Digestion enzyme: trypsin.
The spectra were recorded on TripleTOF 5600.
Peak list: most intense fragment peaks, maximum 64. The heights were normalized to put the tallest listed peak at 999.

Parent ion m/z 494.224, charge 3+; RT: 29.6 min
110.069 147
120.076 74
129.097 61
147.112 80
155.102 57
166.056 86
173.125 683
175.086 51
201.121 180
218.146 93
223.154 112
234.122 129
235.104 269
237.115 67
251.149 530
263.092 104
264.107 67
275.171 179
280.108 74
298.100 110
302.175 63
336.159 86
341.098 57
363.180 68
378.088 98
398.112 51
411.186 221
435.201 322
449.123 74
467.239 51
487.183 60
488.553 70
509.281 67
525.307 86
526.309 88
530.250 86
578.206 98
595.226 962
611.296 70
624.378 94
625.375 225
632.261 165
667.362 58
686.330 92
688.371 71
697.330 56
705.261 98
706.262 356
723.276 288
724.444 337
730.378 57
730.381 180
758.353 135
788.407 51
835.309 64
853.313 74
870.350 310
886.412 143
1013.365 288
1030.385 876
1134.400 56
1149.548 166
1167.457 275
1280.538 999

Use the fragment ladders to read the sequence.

Precursor: m/z 494.224; charge: 3+; neutral mass: 1479.650 Da.

Series: y; read from: C-terminus; start: water plus a proton (19.018):
y1 147.112: +128.094 = K
y2 218.146: +71.034 = A
y3 275.171: +57.025 = G
y4 435.201: +160.030 = C(+57.02)
y5 595.226: +160.025 = C(+57.02)
y7 870.350: +275.124 = a gap (could be F + Q, or K + M(+15.99), in either order)
y8 1030.385: +160.035 = C(+57.02)
y9 1167.457: +137.072 = H
y10 1280.538: +113.081 = L/I
What is left from the last y ion to MH+: 200.12 = a gap (could be L/I + S, or T + V, in either order)

From the N-terminus, the b series, with one proton (1.007) as its origin:
b2 201.121: +200.114 = a gap (could be L/I + S, or T + V, in either order)
b ion 611.296: +410.175 = a gap that this step does not resolve
b ion 758.353: +147.057 = F
b ion 886.412: +128.059 = Q

What the steps support is [200.114]LHC[Carbamidomethyl]FQC[Carbamidomethyl]C[Carbamidomethyl]GAK; they leave the rest open. L = Leu or Ile.

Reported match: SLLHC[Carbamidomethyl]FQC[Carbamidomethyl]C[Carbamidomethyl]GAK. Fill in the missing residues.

Gap 200.114 -> SL (200.116)
Peptide mass: 1479.642 Da (calculated).

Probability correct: 99%
Matched peaks: y1 +K (147.112), y2 +A (218.146), y3 +G (275.171), y4 +C[Carbamidomethyl] (435.201), y5 +C[Carbamidomethyl] (595.226), y7 +FQ (870.350), y8 +C[Carbamidomethyl] (1030.385), y9 +H (1167.457), y10 +L (1280.538), b2 +SL (201.121), b5 +LHC[Carbamidomethyl] (611.296), b6 +F (758.353), b7 +Q (886.412), b10 2+ +C[Carbamidomethyl]C[Carbamidomethyl]G (632.261), y5-NH3 (578.206), y6-NH3 (706.262), y8-NH3 (1013.365), a2 (173.125), parent-NH3 3+ (488.553), internal LH-CO (223.154), internal LH (251.149), internal C[Carbamidomethyl]C[Carbamidomethyl]G (378.088), internal QC[Carbamidomethyl]C[Carbamidomethyl] (449.123), imm(H) (110.069)